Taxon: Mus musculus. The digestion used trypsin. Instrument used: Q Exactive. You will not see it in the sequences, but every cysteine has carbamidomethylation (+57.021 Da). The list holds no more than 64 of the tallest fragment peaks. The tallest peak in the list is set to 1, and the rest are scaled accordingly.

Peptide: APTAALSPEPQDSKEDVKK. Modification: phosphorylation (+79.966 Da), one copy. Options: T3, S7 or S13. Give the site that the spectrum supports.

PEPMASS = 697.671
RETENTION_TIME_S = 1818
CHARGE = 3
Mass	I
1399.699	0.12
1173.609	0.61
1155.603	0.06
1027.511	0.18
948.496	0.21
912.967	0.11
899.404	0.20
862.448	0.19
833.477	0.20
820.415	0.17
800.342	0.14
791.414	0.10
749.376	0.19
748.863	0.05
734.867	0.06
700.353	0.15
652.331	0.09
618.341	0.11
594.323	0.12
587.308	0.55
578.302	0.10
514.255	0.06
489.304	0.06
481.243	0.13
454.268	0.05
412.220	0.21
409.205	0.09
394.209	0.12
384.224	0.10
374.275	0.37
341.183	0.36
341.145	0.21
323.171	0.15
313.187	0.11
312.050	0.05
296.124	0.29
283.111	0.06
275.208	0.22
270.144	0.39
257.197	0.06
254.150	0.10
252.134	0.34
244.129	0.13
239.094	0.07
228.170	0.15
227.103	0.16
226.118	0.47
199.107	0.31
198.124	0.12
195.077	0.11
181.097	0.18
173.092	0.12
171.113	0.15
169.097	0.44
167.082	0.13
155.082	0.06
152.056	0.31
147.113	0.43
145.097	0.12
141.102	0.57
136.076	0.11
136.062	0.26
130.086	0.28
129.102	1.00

It is S7, and not T3, that fits b3 at 270.144, b4 at 341.183 and b5 at 412.220. When tested against y10++ at 587.308, y8 at 948.496 and y10 at 1173.609, the placement at S7 holds and the placement at S13 does not. It sits on S7: APTAALS[Phospho]PEPQDSKEDVKK.

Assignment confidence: 99%
Peaks accounted for: 129.10 y1-H2O; 130.09 y1-NH3; 141.10 a2; 145.10 int(TA-CO); 147.11 y1; 155.08 int(TA-H2O); 169.10 b2; 171.11 int(PT-CO); 173.09 int(TA); 181.10 int(PT-H2O); 198.12 int(PQ-CO); 199.11 int(PT); 226.12 int(PQ); 227.10 int(PE); 228.17 int(VK); 244.13 int(TAA); 252.13 b3-H2O; 257.20 y2-H2O; 270.14 b3; 275.21 y2; 313.19 a4; 323.17 b4-H2O; 341.15 int(PQD); 341.18 b4; 374.28 y3; 384.22 a5; 394.21 b5-H2O; 412.22 b5; 454.27 int(PTAAL); 489.30 y4; 578.30 y10-H2O++; 587.31 y10++; 594.32 b7-H3PO4; 618.34 y5; 700.35 y12++; 734.87 y13-H3PO4++; 791.41 y14-H3PO4++; 820.42 b9-H3PO4; 833.48 y7; 862.45 y16-H3PO4++; 912.97 y17-H3PO4++; 948.50 y8; 1155.60 y10-H2O; 1173.61 y10; 1399.70 y12